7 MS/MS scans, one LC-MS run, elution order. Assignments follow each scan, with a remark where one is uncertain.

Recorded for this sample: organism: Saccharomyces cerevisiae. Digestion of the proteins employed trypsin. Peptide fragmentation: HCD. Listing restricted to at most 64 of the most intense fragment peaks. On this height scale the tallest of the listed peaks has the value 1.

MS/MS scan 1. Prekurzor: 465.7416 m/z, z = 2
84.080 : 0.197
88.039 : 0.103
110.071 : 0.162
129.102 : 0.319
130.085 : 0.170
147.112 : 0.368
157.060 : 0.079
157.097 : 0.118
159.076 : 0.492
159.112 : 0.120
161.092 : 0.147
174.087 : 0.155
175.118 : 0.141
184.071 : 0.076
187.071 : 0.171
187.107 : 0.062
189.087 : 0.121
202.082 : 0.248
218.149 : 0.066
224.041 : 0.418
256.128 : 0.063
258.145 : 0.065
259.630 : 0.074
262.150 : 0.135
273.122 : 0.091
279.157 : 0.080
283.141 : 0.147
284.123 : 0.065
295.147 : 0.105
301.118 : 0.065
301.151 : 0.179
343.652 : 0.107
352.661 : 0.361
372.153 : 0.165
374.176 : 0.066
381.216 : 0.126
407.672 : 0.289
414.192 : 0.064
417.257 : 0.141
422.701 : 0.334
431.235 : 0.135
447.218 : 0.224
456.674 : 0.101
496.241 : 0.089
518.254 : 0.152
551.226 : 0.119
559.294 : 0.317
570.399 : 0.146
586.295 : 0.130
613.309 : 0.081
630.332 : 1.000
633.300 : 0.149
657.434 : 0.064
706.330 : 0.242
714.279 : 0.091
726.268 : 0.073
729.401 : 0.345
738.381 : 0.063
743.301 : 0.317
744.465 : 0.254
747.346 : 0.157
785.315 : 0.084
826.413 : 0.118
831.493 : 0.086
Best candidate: NSVAQQQR 0.99
Fragment assignments:
84.080 : 0.197 (?)
88.039 : 0.103 (?)
110.071 : 0.162 (?)
129.102 : 0.319 (?)
130.085 : 0.170 (?)
147.112 : 0.368 (?)
157.060 : 0.079 (?)
157.097 : 0.118 (?)
159.076 : 0.492 (?)
159.112 : 0.120 (?)
161.092 : 0.147 (?)
174.087 : 0.155 (a2)
175.118 : 0.141 (y1)
184.071 : 0.076 (b2-H2O)
187.071 : 0.171 (?)
187.107 : 0.062 (?)
189.087 : 0.121 (?)
202.082 : 0.248 (b2)
218.149 : 0.066 (?)
224.041 : 0.418 (?)
256.128 : 0.063 (?)
258.145 : 0.065 (internal-SVA)
259.630 : 0.074 (?)
262.150 : 0.135 (?)
273.122 : 0.091 (?)
279.157 : 0.080 (?)
283.141 : 0.147 (b3-H2O)
284.123 : 0.065 (b3-NH3)
295.147 : 0.105 (?)
301.118 : 0.065 (?)
301.151 : 0.179 (b3)
343.652 : 0.107 (?)
352.661 : 0.361 (?)
372.153 : 0.165 (?)
374.176 : 0.066 (?)
381.216 : 0.126 (?)
407.672 : 0.289 (?)
414.192 : 0.064 (?)
417.257 : 0.141 (?)
422.701 : 0.334 (?)
431.235 : 0.135 (y3)
447.218 : 0.224 (?)
456.674 : 0.101 (?)
496.241 : 0.089 (?)
518.254 : 0.152 (?)
551.226 : 0.119 (?)
559.294 : 0.317 (y4)
570.399 : 0.146 (?)
586.295 : 0.130 (?)
613.309 : 0.081 (y5-NH3)
630.332 : 1.000 (y5)
633.300 : 0.149 (?)
657.434 : 0.064 (?)
706.330 : 0.242 (?)
714.279 : 0.091 (?)
726.268 : 0.073 (?)
729.401 : 0.345 (y6)
738.381 : 0.063 (?)
743.301 : 0.317 (?)
744.465 : 0.254 (?)
747.346 : 0.157 (?)
785.315 : 0.084 (?)
826.413 : 0.118 (?)
831.493 : 0.086 (?)
Likely interfering peptide: SPNHDYAK (2+, m/z 466.22): y1 (147.11) | y2 (218.15) | y3 (381.22) | y4 (496.24) | y5 (633.30) | y6 (747.35)

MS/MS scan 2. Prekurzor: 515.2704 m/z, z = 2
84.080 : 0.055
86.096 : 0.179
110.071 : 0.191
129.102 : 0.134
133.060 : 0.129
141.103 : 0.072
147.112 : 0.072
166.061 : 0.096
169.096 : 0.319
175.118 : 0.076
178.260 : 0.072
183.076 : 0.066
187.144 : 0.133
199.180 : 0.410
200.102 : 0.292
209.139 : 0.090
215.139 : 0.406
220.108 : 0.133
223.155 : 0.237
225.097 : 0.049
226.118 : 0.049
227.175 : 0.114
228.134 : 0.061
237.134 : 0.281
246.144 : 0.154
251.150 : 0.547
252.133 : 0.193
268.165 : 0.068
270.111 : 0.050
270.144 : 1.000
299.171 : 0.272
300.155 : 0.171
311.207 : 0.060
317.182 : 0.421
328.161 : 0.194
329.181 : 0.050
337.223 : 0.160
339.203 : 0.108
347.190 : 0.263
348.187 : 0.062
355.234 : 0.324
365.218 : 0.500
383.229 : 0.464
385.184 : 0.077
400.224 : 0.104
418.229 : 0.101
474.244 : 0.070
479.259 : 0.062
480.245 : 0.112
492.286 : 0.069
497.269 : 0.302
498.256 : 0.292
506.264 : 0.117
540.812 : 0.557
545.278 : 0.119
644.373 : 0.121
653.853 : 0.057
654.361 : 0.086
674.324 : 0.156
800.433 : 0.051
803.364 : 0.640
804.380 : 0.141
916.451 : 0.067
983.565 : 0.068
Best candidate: LIEEANANR 0.99
Fragment assignments:
84.080 : 0.055 (?)
86.096 : 0.179 (Imm-L/I)
110.071 : 0.191 (?)
129.102 : 0.134 (?)
133.060 : 0.129 (?)
141.103 : 0.072 (?)
147.112 : 0.072 (?)
166.061 : 0.096 (?)
169.096 : 0.319 (?)
175.118 : 0.076 (y1)
178.260 : 0.072 (?)
183.076 : 0.066 (?)
187.144 : 0.133 (?)
199.180 : 0.410 (a2)
200.102 : 0.292 (?)
209.139 : 0.090 (?)
215.139 : 0.406 (?)
220.108 : 0.133 (?)
223.155 : 0.237 (?)
225.097 : 0.049 (?)
226.118 : 0.049 (?)
227.175 : 0.114 (b2)
228.134 : 0.061 (?)
237.134 : 0.281 (?)
246.144 : 0.154 (?)
251.150 : 0.547 (?)
252.133 : 0.193 (?)
268.165 : 0.068 (?)
270.111 : 0.050 (?)
270.144 : 1.000 (?)
299.171 : 0.272 (?)
300.155 : 0.171 (?)
311.207 : 0.060 (?)
317.182 : 0.421 (?)
328.161 : 0.194 (?)
329.181 : 0.050 (?)
337.223 : 0.160 (?)
339.203 : 0.108 (?)
347.190 : 0.263 (?)
348.187 : 0.062 (?)
355.234 : 0.324 (?)
365.218 : 0.500 (?)
383.229 : 0.464 (?)
385.184 : 0.077 (?)
400.224 : 0.104 (?)
418.229 : 0.101 (?)
474.244 : 0.070 (y4)
479.259 : 0.062 (?)
480.245 : 0.112 (?)
492.286 : 0.069 (?)
497.269 : 0.302 (?)
498.256 : 0.292 (?)
506.264 : 0.117 (parent-H2O²⁺)
540.812 : 0.557 (?)
545.278 : 0.119 (y5)
644.373 : 0.121 (?)
653.853 : 0.057 (?)
654.361 : 0.086 (?)
674.324 : 0.156 (y6)
800.433 : 0.051 (?)
803.364 : 0.640 (y7)
804.380 : 0.141 (?)
916.451 : 0.067 (y8)
983.565 : 0.068 (?)

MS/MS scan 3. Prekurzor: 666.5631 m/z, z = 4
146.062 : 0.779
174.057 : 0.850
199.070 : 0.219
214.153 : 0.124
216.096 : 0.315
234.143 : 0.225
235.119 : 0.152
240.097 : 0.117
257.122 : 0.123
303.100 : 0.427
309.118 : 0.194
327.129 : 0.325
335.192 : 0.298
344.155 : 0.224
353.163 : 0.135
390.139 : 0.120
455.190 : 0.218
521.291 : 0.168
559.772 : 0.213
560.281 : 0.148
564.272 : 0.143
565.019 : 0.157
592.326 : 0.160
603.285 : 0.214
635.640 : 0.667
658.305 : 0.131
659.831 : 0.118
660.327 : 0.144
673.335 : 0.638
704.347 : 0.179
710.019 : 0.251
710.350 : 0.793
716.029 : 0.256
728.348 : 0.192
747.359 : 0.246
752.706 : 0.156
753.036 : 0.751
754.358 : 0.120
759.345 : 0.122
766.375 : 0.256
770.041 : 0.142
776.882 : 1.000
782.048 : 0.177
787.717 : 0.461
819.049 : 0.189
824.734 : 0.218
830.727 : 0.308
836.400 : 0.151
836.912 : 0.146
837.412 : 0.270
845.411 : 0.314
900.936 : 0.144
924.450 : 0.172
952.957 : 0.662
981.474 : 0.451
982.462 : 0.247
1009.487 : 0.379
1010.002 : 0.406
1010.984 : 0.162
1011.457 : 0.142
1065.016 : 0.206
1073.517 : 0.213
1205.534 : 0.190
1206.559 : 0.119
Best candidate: [+42.0106]-MESQQLSQHPHISHGSAC[+71.0371]ASVTSK 0.90
Fragment assignments:
146.062 : 0.779 (a1)
174.057 : 0.850 (b1)
199.070 : 0.219 (?)
214.153 : 0.124 (?)
216.096 : 0.315 (internal-SQ)
234.143 : 0.225 (y2)
235.119 : 0.152 (internal-HP)
240.097 : 0.117 (?)
257.122 : 0.123 (internal-QQ)
303.100 : 0.427 (b2)
309.118 : 0.194 (?)
327.129 : 0.325 (?)
335.192 : 0.298 (y3)
344.155 : 0.224 (internal-SQQ)
353.163 : 0.135 (?)
390.139 : 0.120 (b3)
455.190 : 0.218 (?)
521.291 : 0.168 (y5)
559.772 : 0.213 (y11²⁺)
560.281 : 0.148 (?)
564.272 : 0.143 (?)
565.019 : 0.157 (?)
592.326 : 0.160 (y6)
603.285 : 0.214 (y12²⁺)
635.640 : 0.667 (y18³⁺)
658.305 : 0.131 (?)
659.831 : 0.118 (y13²⁺)
660.327 : 0.144 (?)
673.335 : 0.638 (y19³⁺)
704.347 : 0.179 (?)
710.019 : 0.251 (?)
710.350 : 0.793 (?)
716.029 : 0.256 (y20³⁺)
728.348 : 0.192 (y14²⁺)
747.359 : 0.246 (?)
752.706 : 0.156 (?)
753.036 : 0.751 (?)
754.358 : 0.120 (?)
759.345 : 0.122 (b6)
766.375 : 0.256 (y7)
770.041 : 0.142 (?)
776.882 : 1.000 (y15²⁺)
782.048 : 0.177 (?)
787.717 : 0.461 (y22³⁺)
819.049 : 0.189 (?)
824.734 : 0.218 (?)
830.727 : 0.308 (y23³⁺)
836.400 : 0.151 (y16-H2O²⁺)
836.912 : 0.146 (y16-NH3²⁺)
837.412 : 0.270 (y8)
845.411 : 0.314 (y16²⁺)
900.936 : 0.144 (y17-NH3²⁺)
924.450 : 0.172 (y9)
952.957 : 0.662 (y18²⁺)
981.474 : 0.451 (y10)
982.462 : 0.247 (?)
1009.487 : 0.379 (y19²⁺)
1010.002 : 0.406 (?)
1010.984 : 0.162 (?)
1011.457 : 0.142 (?)
1065.016 : 0.206 (y20-NH3²⁺)
1073.517 : 0.213 (y20²⁺)
1205.534 : 0.190 (y12)
1206.559 : 0.119 (b22-H2O²⁺)

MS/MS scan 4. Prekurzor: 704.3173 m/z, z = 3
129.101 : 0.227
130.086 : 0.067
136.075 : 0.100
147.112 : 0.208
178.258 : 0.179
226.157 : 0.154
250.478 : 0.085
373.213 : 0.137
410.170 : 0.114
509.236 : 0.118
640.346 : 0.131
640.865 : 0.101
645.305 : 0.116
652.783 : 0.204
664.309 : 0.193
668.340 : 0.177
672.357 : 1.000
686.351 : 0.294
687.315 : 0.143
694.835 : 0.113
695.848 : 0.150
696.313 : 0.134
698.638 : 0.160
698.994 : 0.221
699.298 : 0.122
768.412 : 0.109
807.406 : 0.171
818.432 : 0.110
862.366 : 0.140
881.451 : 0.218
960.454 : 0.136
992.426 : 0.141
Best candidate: KPTAFFDC[+71.0371]HMM[+15.9949]VENPEK 0.45 or KPTAFFDC[+71.0371]HM[+15.9949]MVENPEK 0.45
Fragment assignments, assuming the first:
129.101 : 0.227 (?)
130.086 : 0.067 (y1-NH3)
136.075 : 0.100 (?)
147.112 : 0.208 (y1)
178.258 : 0.179 (?)
226.157 : 0.154 (b2)
250.478 : 0.085 (?)
373.213 : 0.137 (y3)
410.170 : 0.114 (?)
509.236 : 0.118 (?)
640.346 : 0.131 (?)
640.865 : 0.101 (?)
645.305 : 0.116 (?)
652.783 : 0.204 (y10²⁺)
664.309 : 0.193 (?)
668.340 : 0.177 (?)
672.357 : 1.000 (?)
686.351 : 0.294 (?)
687.315 : 0.143 (?)
694.835 : 0.113 (?)
695.848 : 0.150 (?)
696.313 : 0.134 (?)
698.638 : 0.160 (parent-NH3³⁺)
698.994 : 0.221 (?)
699.298 : 0.122 (?)
768.412 : 0.109 (?)
807.406 : 0.171 (b7)
818.432 : 0.110 (?)
862.366 : 0.140 (?)
881.451 : 0.218 (?)
960.454 : 0.136 (?)
992.426 : 0.141 (?)

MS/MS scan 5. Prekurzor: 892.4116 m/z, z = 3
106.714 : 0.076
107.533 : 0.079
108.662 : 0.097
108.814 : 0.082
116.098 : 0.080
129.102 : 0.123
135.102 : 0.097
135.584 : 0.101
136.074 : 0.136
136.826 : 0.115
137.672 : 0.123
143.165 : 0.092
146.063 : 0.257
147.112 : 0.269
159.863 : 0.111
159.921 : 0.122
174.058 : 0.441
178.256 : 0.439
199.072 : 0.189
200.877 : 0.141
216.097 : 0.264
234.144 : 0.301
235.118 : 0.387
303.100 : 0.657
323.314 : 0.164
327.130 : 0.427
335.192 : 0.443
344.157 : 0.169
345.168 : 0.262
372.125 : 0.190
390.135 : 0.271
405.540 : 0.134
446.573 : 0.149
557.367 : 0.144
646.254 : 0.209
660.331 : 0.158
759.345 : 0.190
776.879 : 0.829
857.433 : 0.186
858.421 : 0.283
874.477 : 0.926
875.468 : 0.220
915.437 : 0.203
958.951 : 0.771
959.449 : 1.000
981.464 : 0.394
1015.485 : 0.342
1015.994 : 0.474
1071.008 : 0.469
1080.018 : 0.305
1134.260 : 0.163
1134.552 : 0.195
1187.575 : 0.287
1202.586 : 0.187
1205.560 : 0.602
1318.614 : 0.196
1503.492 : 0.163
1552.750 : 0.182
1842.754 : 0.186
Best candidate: [+42.0106]-MESQQLSNYPHISHGSAC[+71.0371]ASVTSK 0.90
Fragment assignments:
106.714 : 0.076 (?)
107.533 : 0.079 (?)
108.662 : 0.097 (?)
108.814 : 0.082 (?)
116.098 : 0.080 (?)
129.102 : 0.123 (y1-H2O)
135.102 : 0.097 (?)
135.584 : 0.101 (?)
136.074 : 0.136 (Imm-Y)
136.826 : 0.115 (?)
137.672 : 0.123 (?)
143.165 : 0.092 (?)
146.063 : 0.257 (a1)
147.112 : 0.269 (y1)
159.863 : 0.111 (?)
159.921 : 0.122 (?)
174.058 : 0.441 (b1)
178.256 : 0.439 (?)
199.072 : 0.189 (?)
200.877 : 0.141 (?)
216.097 : 0.264 (internal-SQ)
234.144 : 0.301 (y2)
235.118 : 0.387 (internal-PH)
303.100 : 0.657 (b2)
323.314 : 0.164 (?)
327.130 : 0.427 (?)
335.192 : 0.443 (y3)
344.157 : 0.169 (internal-SQQ)
345.168 : 0.262 (?)
372.125 : 0.190 (b3-H2O)
390.135 : 0.271 (b3)
405.540 : 0.134 (?)
446.573 : 0.149 (?)
557.367 : 0.144 (?)
646.254 : 0.209 (b5)
660.331 : 0.158 (?)
759.345 : 0.190 (b6)
776.879 : 0.829 (y15²⁺)
857.433 : 0.186 (?)
858.421 : 0.283 (y16²⁺)
874.477 : 0.926 (?)
875.468 : 0.220 (?)
915.437 : 0.203 (y17²⁺)
958.951 : 0.771 (y18²⁺)
959.449 : 1.000 (y18²⁺ M+1)
981.464 : 0.394 (y10)
1015.485 : 0.342 (y19²⁺)
1015.994 : 0.474 (y19²⁺ M+1)
1071.008 : 0.469 (y20-NH3²⁺)
1080.018 : 0.305 (?)
1134.260 : 0.163 (?)
1134.552 : 0.195 (y21-H2O²⁺)
1187.575 : 0.287 (?)
1202.586 : 0.187 (?)
1205.560 : 0.602 (y12)
1318.614 : 0.196 (?)
1503.492 : 0.163 (?)
1552.750 : 0.182 (y15)
1842.754 : 0.186 (?)

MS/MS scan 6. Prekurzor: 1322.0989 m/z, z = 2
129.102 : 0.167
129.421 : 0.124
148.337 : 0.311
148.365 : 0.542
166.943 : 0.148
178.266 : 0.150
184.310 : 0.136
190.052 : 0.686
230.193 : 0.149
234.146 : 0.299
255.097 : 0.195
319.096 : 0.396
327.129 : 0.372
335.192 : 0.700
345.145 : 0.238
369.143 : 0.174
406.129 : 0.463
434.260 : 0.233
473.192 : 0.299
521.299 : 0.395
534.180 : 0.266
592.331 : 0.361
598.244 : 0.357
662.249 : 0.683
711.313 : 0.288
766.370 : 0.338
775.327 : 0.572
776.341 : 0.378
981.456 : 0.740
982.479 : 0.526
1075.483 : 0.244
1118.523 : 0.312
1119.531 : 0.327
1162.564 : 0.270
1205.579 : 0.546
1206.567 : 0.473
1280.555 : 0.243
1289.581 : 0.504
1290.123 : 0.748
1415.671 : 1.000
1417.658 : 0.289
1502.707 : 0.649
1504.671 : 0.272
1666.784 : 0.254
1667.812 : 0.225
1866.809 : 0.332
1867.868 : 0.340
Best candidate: (+42.01)-M(+15.99)ESQQLSQNSPTFHGSAYASVTSK 0.90
Fragment assignments:
129.102 : 0.167 (y1-H2O)
129.421 : 0.124 (?)
148.337 : 0.311 (?)
148.365 : 0.542 (?)
166.943 : 0.148 (?)
178.266 : 0.150 (?)
184.310 : 0.136 (?)
190.052 : 0.686 (b1)
230.193 : 0.149 (?)
234.146 : 0.299 (y2)
255.097 : 0.195 (b2-CH4SO)
319.096 : 0.396 (b2)
327.129 : 0.372 (?)
335.192 : 0.700 (y3)
345.145 : 0.238 (?)
369.143 : 0.174 (?)
406.129 : 0.463 (b3)
434.260 : 0.233 (y4)
473.192 : 0.299 (?)
521.299 : 0.395 (y5)
534.180 : 0.266 (b4)
592.331 : 0.361 (y6)
598.244 : 0.357 (b5-CH4SO)
662.249 : 0.683 (b5)
711.313 : 0.288 (?)
766.370 : 0.338 (?)
775.327 : 0.572 (b6)
776.341 : 0.378 (?)
981.456 : 0.740 (?)
982.479 : 0.526 (y19-H2O²⁺)
1075.483 : 0.244 (?)
1118.523 : 0.312 (?)
1119.531 : 0.327 (y21²⁺)
1162.564 : 0.270 (?)
1205.579 : 0.546 (?)
1206.567 : 0.473 (?)
1280.555 : 0.243 (?)
1289.581 : 0.504 (?)
1290.123 : 0.748 (?)
1415.671 : 1.000 (?)
1417.658 : 0.289 (?)
1502.707 : 0.649 (?)
1504.671 : 0.272 (?)
1666.784 : 0.254 (?)
1667.812 : 0.225 (?)
1866.809 : 0.332 (?)
1867.868 : 0.340 (?)

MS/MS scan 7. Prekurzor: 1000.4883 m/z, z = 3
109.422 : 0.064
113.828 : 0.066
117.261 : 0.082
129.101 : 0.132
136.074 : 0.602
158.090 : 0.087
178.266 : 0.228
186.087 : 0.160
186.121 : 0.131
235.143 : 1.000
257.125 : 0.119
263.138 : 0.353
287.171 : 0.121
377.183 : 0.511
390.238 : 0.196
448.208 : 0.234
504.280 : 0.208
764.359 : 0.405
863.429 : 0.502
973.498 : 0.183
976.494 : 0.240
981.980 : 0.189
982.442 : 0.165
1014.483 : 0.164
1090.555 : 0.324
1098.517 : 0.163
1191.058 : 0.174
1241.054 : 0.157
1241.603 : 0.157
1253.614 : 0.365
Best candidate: YVNAATGKPAPM(+15.99)ISDDVYNIVMENKDK 0.90
Fragment assignments:
109.422 : 0.064 (?)
113.828 : 0.066 (?)
117.261 : 0.082 (?)
129.101 : 0.132 (y1-H2O)
136.074 : 0.602 (Imm-Y)
158.090 : 0.087 (?)
178.266 : 0.228 (?)
186.087 : 0.160 (internal-NA)
186.121 : 0.131 (internal-GK)
235.143 : 1.000 (a2)
257.125 : 0.119 (internal-NAA)
263.138 : 0.353 (b2)
287.171 : 0.121 (internal-TGK)
377.183 : 0.511 (b3)
390.238 : 0.196 (y3)
448.208 : 0.234 (?)
504.280 : 0.208 (y4)
764.359 : 0.405 (y6)
863.429 : 0.502 (y7)
973.498 : 0.183 (b10)
976.494 : 0.240 (y8)
981.980 : 0.189 (?)
982.442 : 0.165 (?)
1014.483 : 0.164 (?)
1090.555 : 0.324 (y9)
1098.517 : 0.163 (?)
1191.058 : 0.174 (?)
1241.054 : 0.157 (?)
1241.603 : 0.157 (?)
1253.614 : 0.365 (y10)